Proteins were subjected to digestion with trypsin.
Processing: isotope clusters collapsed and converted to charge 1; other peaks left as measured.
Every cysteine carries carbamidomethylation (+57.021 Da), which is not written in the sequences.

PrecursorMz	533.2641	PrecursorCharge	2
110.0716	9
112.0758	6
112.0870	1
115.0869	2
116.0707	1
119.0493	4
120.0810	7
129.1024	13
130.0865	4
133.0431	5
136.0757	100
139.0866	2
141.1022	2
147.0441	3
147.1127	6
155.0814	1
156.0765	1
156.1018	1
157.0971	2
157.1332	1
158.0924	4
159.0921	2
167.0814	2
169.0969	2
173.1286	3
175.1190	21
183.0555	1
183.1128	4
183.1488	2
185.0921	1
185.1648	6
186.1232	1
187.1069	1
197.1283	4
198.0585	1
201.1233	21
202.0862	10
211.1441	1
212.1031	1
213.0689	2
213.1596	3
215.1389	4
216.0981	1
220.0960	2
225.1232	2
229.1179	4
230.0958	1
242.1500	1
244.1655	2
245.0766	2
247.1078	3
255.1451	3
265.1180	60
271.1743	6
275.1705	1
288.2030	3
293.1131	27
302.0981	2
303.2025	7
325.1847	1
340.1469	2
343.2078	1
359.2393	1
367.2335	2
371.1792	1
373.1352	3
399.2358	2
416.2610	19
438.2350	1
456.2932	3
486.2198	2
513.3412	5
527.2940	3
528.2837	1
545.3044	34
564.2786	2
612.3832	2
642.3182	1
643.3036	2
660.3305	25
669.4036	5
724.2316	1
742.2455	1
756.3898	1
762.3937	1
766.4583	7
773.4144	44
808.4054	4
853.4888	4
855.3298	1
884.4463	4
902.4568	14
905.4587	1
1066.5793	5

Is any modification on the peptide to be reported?
None to report.

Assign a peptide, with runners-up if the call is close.
YELDEGALR (99%)

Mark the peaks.
  175.1190 y1
  288.2030 y2
  359.2393 y3
  416.2610 y4
  545.3044 y5
  660.3305 y6
  773.4144 y7
  902.4568 y8
  293.1131 b2
  158.0924 y1-NH3
  271.1743 y2-NH3
  399.2358 y4-NH3
  527.2940 y5-H2O
  642.3182 y6-H2O
  643.3036 y6-NH3
  756.3898 y7-NH3
  884.4463 y8-H2O
  265.1180 a2
  201.1233 internal LD-CO
  229.1179 internal LD
  242.1500 internal GAL
  245.0766 internal DE
  302.0981 internal DEG
  373.1352 internal DEGA
  112.0870 Imm-R-NH3
  136.0757 Imm-Y

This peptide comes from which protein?
Atlastin (LOC118273598, A0A9R0DB01, Spodoptera frugiperda), residues 21 to 29; the same sequence is also encoded elsewhere (other genes: 4).

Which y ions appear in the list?
y1, y2, y3, y4, y5, y6, y7 and y8.

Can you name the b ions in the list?
b2.